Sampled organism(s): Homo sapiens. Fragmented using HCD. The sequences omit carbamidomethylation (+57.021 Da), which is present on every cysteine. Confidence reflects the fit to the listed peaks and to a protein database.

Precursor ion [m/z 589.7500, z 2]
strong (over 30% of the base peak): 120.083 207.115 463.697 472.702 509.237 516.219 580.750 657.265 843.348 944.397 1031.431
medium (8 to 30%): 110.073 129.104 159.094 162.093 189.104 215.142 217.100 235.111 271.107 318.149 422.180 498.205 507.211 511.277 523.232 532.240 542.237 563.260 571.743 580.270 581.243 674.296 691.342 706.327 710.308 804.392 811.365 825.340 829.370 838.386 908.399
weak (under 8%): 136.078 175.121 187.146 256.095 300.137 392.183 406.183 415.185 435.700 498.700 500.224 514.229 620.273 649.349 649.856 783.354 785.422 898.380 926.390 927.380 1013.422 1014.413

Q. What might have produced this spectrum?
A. {"FSTWDRDHD": "99%"}

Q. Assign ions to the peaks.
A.
| m/z | ion |
|---|---|
| 271.107 | y2 |
| 542.237 | y4 |
| 657.265 | y5 |
| 843.348 | y6 |
| 422.180 | y6^2 |
| 944.397 | y7 |
| 472.702 | y7^2 |
| 1031.431 | y8 |
| 516.219 | y8^2 |
| 235.111 | b2 |
| 908.399 | b7 |
| 523.232 | b8^2 |
| 825.340 | y6-H2O |
| 926.390 | y7-H2O |
| 463.697 | y7-H2O^2 |
| 1013.422 | y8-H2O |
| 507.211 | y8-H2O^2 |
| 217.100 | b2-H2O |
| 318.149 | b3-H2O |
| 514.229 | b8-H2O^2 |
| 207.115 | a2 |
| 580.750 | precursor-H2O^2 |
| 581.243 | precursor-NH3^2 |
| 110.073 | imm. H |
| 120.083 | imm. F |
| 159.094 | imm. W |

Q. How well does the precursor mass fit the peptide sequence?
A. With a calculated m/z of 589.7467, the error comes to +5.6 ppm.

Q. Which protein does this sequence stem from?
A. Fibrinogen-like protein 1 (FGL1, Q08830), residues 234 to 242.

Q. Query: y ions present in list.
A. y2, y4, y5, y6, y7 and y8.

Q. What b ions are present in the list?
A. b2, b7 and b8.